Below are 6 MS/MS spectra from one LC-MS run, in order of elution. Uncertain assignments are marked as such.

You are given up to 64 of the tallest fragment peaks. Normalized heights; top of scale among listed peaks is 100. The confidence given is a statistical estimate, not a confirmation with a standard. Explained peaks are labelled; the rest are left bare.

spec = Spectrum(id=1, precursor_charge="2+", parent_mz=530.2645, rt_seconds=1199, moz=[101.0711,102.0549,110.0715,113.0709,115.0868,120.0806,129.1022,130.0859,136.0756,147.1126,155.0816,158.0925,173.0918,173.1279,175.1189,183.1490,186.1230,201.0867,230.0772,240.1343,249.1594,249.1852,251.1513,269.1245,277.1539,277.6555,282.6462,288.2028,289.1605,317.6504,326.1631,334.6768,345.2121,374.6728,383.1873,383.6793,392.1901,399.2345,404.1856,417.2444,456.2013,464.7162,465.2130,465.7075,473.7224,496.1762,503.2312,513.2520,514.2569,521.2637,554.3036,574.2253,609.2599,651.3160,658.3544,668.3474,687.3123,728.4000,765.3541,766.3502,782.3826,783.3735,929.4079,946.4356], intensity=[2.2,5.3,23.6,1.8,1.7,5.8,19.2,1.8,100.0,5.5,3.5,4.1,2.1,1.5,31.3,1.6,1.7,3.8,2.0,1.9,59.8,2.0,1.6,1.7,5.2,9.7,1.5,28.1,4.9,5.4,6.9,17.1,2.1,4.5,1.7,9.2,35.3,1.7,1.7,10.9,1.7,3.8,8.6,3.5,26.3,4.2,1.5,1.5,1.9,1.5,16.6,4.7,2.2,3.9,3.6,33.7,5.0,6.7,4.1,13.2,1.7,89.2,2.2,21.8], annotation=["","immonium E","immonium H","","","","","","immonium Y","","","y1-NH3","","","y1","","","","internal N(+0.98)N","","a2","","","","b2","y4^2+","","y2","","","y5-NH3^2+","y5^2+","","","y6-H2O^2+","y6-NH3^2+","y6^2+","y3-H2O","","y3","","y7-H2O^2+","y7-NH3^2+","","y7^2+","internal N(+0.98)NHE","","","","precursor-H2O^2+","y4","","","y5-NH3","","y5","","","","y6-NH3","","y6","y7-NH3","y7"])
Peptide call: LYN(+0.98)NHEIR (0.99)
Modifications: deamidation on N3
Formula: C46H70N14O15
Monoisotopic mass: 1058.5145 Da
Precursor error: -0.1 ppm
Bond coverage: 7 of 7
Protein's organism: Mus musculus

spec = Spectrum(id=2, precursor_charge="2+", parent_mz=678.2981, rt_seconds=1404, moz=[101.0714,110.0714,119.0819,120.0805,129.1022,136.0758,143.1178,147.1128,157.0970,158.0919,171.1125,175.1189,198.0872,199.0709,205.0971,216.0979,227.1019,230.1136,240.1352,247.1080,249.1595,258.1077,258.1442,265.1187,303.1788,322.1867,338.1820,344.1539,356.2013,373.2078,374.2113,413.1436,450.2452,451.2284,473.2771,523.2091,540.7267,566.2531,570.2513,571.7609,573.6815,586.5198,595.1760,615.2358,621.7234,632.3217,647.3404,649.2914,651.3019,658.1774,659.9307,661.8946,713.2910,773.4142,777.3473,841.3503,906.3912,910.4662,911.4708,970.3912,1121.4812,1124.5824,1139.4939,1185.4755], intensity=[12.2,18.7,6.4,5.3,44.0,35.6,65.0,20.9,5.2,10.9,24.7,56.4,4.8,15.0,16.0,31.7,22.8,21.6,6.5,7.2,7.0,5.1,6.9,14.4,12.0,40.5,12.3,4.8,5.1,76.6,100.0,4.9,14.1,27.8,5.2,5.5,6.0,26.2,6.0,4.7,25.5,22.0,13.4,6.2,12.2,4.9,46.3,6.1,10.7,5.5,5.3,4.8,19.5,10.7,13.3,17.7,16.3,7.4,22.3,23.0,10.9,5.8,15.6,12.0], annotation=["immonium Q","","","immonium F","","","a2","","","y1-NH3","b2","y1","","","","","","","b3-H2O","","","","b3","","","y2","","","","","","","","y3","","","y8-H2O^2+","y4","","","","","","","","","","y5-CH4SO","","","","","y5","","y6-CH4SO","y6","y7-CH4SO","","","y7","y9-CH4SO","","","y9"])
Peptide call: GISQEQM(+15.99)N(+0.98)EFR (0.99)
Modifications: oxidation on M7 and deamidation on N8
Formula: C55H86N16O22S
Monoisotopic mass: 1354.5823 Da
Precursor error: -0.5 ppm
Bond coverage: 9 of 10
Protein's organism: Mus musculus

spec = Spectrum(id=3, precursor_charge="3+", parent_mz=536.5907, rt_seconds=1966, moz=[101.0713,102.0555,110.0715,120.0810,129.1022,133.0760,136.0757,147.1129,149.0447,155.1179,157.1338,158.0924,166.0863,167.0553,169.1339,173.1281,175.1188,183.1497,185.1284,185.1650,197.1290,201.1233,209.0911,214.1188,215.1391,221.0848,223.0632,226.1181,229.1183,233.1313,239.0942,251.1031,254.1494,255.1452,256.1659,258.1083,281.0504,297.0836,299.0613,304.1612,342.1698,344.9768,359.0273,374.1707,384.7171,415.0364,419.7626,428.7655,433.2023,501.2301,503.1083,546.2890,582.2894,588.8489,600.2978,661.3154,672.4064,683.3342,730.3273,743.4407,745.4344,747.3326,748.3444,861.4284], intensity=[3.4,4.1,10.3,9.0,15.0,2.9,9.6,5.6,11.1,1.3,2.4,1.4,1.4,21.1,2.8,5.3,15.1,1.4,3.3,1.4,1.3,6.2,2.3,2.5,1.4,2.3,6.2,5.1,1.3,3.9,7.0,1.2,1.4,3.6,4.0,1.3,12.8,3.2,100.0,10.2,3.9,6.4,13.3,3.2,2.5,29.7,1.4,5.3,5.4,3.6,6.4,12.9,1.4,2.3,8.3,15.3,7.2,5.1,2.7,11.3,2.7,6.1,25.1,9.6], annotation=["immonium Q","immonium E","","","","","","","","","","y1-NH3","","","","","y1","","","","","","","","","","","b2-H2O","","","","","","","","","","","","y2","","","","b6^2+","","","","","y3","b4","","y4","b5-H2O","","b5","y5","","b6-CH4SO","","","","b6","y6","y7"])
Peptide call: N(+0.98)KQEVM(+15.99)ISDLEER (0.60) or NKQ(+0.98)EVM(+15.99)ISDLEER (0.35)
The peaks do not settle the modification site.
Protein's organism: Mus musculus

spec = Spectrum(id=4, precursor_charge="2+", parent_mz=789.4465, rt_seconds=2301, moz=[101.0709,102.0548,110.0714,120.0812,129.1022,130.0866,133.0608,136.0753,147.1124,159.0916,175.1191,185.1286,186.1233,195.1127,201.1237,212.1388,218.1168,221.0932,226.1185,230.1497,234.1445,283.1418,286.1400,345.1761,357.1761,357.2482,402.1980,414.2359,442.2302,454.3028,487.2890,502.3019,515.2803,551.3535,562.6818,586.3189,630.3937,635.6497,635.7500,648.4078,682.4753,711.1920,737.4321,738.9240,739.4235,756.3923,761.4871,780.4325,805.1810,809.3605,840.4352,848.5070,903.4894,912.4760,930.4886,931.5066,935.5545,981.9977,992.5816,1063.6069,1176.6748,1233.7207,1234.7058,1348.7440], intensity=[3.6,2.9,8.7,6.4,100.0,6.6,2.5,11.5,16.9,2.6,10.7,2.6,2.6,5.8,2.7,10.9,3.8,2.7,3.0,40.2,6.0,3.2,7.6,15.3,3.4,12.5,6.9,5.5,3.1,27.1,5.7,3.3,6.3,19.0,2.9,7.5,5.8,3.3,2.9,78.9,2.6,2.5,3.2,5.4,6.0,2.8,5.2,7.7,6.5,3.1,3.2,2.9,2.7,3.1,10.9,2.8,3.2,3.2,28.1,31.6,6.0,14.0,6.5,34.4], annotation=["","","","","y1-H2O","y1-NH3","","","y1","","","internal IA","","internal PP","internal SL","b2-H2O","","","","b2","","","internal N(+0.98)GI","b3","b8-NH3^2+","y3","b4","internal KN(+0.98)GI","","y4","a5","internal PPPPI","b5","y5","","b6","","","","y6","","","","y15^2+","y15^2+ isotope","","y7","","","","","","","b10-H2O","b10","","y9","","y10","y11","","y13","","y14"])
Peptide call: TKN(+0.98)GIAGSSLPPPPIK (0.99)
Modifications: deamidation on N3
Formula: C71H120N18O22
Monoisotopic mass: 1576.8825 Da
Precursor error: -2.5 ppm
Bond coverage: 13 of 15
Protein's organism: Mus musculus

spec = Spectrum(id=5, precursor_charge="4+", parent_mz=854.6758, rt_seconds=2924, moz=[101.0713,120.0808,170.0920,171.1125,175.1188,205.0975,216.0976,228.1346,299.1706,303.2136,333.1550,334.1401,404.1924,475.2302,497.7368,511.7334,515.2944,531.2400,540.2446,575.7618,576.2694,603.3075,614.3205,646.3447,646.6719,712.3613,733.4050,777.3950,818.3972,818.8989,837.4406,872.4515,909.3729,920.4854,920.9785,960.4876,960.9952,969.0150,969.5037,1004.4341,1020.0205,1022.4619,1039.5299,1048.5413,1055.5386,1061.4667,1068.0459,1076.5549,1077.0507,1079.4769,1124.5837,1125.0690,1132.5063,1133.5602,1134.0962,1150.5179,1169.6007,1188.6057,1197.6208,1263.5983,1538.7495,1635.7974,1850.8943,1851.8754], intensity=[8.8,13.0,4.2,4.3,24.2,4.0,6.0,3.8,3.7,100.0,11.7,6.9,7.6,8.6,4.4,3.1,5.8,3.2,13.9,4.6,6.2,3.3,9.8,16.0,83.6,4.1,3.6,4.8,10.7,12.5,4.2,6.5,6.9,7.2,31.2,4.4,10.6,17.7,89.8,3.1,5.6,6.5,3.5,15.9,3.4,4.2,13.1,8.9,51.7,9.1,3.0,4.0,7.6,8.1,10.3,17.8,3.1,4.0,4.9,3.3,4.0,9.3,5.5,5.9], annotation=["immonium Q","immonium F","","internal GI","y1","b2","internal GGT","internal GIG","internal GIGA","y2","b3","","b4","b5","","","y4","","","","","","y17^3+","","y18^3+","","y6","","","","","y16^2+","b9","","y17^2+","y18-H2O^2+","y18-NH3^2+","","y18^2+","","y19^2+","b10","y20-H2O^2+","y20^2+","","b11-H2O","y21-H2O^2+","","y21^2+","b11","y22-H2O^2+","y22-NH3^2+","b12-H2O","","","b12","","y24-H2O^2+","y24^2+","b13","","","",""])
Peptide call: FGQAATM(+15.99)EGIGAIGGTPPAFNRPAPGAEFAPN(+0.98)KR (0.98)
Modifications: oxidation on M7 and deamidation on N32
Formula: C151H231N43O46S
Monoisotopic mass: 3414.6779 Da
Precursor error: -1.1 ppm
Bond coverage: 18 of 33
Protein's organism: Mus musculus

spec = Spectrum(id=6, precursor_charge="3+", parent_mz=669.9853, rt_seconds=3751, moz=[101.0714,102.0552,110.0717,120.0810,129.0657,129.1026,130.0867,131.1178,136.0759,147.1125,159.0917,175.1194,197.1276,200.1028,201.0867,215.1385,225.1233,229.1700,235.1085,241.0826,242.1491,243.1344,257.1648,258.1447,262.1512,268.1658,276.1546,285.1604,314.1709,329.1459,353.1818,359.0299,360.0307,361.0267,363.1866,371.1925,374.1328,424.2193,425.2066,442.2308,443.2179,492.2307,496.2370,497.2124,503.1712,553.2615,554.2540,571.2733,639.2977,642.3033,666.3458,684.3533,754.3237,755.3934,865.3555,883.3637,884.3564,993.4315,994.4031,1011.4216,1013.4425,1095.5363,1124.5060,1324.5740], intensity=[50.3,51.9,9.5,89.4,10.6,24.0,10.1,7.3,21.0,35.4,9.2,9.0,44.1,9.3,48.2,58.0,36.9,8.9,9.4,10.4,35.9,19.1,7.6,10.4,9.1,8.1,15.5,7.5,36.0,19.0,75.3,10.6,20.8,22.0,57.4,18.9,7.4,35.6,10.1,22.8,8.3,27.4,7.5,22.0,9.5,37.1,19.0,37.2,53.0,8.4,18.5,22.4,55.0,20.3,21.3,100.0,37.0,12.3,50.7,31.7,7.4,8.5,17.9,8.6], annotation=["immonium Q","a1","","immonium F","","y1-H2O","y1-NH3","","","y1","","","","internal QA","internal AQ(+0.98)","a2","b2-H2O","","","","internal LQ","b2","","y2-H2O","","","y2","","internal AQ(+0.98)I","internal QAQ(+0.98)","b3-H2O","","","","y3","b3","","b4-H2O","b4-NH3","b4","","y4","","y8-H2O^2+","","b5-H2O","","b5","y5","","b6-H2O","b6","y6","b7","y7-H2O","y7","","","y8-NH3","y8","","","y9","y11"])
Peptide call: ELQAQ(+0.98)IAELQEDFESEK (0.99)
Modifications: deamidation on Q5
Formula: C86H134N20O35
Monoisotopic mass: 2006.9320 Da
Precursor error: +1.0 ppm
Bond coverage: 15 of 16
Protein's organism: Mus musculus

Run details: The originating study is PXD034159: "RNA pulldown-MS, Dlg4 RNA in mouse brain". Sample species: Mus musculus. Experimental condition: material: brain lysate; extract: RNA pulldown eluate (biotin elution). Digestion protease: trypsin. The instrument used was Q Exactive HF.